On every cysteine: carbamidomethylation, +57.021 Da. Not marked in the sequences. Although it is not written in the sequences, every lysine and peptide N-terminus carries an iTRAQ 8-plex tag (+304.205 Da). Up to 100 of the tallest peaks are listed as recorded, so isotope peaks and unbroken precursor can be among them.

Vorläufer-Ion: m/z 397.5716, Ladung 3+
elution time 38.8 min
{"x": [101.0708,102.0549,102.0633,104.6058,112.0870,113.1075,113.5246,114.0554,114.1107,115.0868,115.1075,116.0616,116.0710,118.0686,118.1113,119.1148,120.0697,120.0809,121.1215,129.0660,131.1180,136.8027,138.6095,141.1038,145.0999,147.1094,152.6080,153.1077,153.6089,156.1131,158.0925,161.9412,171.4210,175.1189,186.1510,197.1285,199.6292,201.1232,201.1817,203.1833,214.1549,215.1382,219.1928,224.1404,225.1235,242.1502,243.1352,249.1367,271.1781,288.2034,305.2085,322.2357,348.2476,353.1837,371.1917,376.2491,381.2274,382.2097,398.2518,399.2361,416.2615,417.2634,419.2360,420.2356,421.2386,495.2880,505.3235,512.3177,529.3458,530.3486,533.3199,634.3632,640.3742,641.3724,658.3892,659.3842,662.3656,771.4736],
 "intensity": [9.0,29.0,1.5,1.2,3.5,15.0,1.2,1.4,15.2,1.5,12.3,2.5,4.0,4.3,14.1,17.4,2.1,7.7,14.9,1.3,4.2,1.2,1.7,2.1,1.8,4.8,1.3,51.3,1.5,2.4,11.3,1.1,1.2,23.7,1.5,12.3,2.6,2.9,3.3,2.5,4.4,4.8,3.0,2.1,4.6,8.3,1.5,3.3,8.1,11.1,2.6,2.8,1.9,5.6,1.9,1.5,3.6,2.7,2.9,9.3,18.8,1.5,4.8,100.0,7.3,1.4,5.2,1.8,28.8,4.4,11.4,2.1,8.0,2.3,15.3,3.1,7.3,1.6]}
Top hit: DIELQIR [fairly high]
Formula: C45[13C]7H91N14[15N]O16; Calculated mass: 1189.6973 Da; Precursor mass error: -3.7 ppm; Observed mass: 1189.693 Da; Order not shown by the fragments: none
Marked peaks: 101.0708 [Q immonium] | 102.0549 [E immonium] | 112.0870 [R-NH3 immonium] | 113.1075 [reporter] | 114.1107 [reporter] | 115.1075 [reporter] | 118.1113 [reporter] | 119.1148 [reporter] | 121.1215 [reporter] | 158.0925 [y1-NH3] | 175.1189 [y1] | 214.1549 [internal-LQ-CO] | 215.1382 [internal-IE-CO] | 225.1235 [internal-IE-H2O] | 242.1502 [internal-LQ] | 243.1352 [internal-IE] | 271.1781 [y2-NH3] | 288.2034 [y2] | 353.1837 [internal-ELQ-H2O] | 371.1917 [internal-ELQ] | 398.2518 [y3-H2O] | 399.2361 [y3-NH3] | 416.2615 [y3] | 417.2634 [y3 isotope] | 420.2356 [b1] | 421.2386 [b1 isotope] | 505.3235 [a2] | 512.3177 [y4-NH3] | 529.3458 [y4] | 530.3486 [y4 isotope] | 533.3199 [b2] | 640.3742 [y5-H2O] | 641.3724 [y5-H2O isotope] | 658.3892 [y5] | 662.3656 [b3] | 771.4736 [y6]

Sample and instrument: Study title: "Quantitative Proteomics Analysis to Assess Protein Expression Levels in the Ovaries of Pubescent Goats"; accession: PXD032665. This one is from Capra hircus. Experimental condition: strain: Anhui white goat; material: ovary; itraq mix: prepubertal and pubertal ovaries. The proteins were cleaved with trypsin. Note that the instrument was Q Exactive HF.